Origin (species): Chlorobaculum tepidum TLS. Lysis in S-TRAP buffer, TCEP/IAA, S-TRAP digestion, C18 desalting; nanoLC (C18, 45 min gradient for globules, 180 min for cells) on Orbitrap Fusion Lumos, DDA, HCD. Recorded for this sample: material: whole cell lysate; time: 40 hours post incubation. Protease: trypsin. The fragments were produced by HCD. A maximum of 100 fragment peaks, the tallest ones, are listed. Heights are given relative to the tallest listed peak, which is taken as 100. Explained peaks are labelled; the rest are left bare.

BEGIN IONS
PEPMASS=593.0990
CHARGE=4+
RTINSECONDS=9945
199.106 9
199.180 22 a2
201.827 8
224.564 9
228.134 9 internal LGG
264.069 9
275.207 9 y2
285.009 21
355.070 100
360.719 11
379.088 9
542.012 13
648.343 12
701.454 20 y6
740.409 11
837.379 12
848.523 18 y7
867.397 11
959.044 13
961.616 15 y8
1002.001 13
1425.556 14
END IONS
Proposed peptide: ILGGIANM(ox)NRLPAALFVVDIKK - low, 60%